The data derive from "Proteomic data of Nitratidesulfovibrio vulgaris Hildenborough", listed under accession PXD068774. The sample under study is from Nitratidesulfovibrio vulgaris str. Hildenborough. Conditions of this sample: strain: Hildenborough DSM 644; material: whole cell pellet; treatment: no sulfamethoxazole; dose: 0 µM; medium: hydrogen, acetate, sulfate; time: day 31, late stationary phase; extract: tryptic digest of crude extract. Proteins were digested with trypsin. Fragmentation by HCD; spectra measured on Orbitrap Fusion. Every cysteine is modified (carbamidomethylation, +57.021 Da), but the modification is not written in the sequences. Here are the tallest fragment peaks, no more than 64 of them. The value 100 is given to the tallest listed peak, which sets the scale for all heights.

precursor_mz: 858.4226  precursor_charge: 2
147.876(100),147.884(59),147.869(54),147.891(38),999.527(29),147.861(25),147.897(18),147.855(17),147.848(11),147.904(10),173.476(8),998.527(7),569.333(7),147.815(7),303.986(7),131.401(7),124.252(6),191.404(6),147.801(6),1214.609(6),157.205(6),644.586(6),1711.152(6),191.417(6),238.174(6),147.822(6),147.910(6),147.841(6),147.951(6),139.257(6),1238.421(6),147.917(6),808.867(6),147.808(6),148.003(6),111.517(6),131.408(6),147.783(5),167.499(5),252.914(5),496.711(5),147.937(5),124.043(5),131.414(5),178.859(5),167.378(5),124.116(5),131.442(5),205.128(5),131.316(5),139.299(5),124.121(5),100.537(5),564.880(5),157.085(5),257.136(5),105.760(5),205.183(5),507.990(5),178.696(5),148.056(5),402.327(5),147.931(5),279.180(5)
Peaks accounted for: 999.53 is y10 | 1214.61 is y12 +TN
Possible peptides:
1. EIMGATNPANAAEGTIR [uncertain, 60%]